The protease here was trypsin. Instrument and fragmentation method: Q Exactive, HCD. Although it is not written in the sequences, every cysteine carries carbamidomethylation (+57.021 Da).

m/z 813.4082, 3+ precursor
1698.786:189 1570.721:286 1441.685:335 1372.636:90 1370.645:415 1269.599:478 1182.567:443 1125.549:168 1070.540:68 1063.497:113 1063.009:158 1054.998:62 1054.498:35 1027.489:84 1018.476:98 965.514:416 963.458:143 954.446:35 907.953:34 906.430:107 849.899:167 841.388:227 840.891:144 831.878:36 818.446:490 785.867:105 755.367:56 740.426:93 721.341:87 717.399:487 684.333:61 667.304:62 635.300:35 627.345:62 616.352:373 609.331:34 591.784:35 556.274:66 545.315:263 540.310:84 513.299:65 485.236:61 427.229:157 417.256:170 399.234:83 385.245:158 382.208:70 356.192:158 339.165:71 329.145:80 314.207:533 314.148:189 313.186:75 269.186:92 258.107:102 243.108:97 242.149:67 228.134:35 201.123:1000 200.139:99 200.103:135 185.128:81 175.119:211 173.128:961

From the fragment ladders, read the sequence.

Neutral precursor mass: 2437.203 Da, from m/z 813.4082 at charge 3+.

y ions in order from the C-terminus, measured from water plus a proton (19.018):
y1 175.119: +156.101 = R
y(n) 417.256: +242.137 = a gap that fits E + L/I, or K + N (order open)
y(n) 545.315: +128.059 = Q
y(n) 616.352: +71.037 = A
y(n) 717.399: +101.047 = T
y(n) 818.446: +101.047 = T
y(n) 965.514: +147.068 = F
y(n) 1125.549: +160.035 = C(+57.02)
y(n) 1182.567: +57.018 = G
y(n) 1269.599: +87.032 = S
y(n) 1370.645: +101.046 = T
y(n) 1441.685: +71.040 = A
y(n) 1570.721: +129.036 = E
y(n) 1698.786: +128.065 = Q
Spacing between the final y ion and MH+: 739.42 = a gap (residues unknown)

b series (read from the N-terminus; start 1.007, a proton):
b2 201.123: +200.116 = a gap that fits L/I + S, or T + V (order open)
b3 314.207: +113.084 = L/I
b4 385.245: +71.038 = A
b5 513.299: +128.054 = Q
b6 627.345: +114.046 = N
b7 740.426: +113.081 = L/I

So far the sequence reads <gap 200.116>LAQNLQEATSGCFTTAQ<gap 242.137>R, with masses in place of the unread parts. Read L as L or I.

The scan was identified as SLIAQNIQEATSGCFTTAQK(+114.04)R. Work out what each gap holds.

200.116 = SL (calculated 200.116)
242.137 = K(+114.04) (calculated 242.138)
Whole peptide: calculated 2437.202 Da, measured 2437.203.

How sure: almost certain, 99%
Peak identities: 175.119 is y1 | 417.256 is y2 | 545.315 is y3 | 616.352 is y4 | 717.399 is y5 | 818.446 is y6 | 965.514 is y7 | 1125.549 is y8 | 1182.567 is y9 | 591.784 is y9^2 | 1269.599 is y10 | 635.300 is y10^2 | 1370.645 is y11 | 1441.685 is y12 | 721.341 is y12^2 | 1570.721 is y13 | 785.867 is y13^2 | 1698.786 is y14 | 849.899 is y14^2 | 906.430 is y15^2 | 963.458 is y16^2 | 1027.489 is y17^2 | 1063.009 is y18^2 | 201.123 is b2 | 314.207 is b3 | 385.245 is b4 | 513.299 is b5 | 627.345 is b6 | 740.426 is b7 | 840.891 is y14-18^2 | 841.388 is y14-17^2 | 954.446 is y16-18^2 | 1018.476 is y17-18^2 | 1054.498 is y18-17^2 | 609.331 is b6-18 | 173.128 is a2 | 185.128 is int(IA) | 200.103 is int(AQ) | 200.139 is int(NI-28) | 228.134 is int(NI) | 242.149 is int(IQ) | 243.108 is int(QN) | 258.107 is int(QE) | 313.186 is int(IAQ) | 314.148 is int(AQN) | 329.145 is int(QEA) | 356.192 is int(QNI) | 427.229 is int(IAQN) | 485.236 is int(NIQE) | 1054.998 is y18-17^2 isotope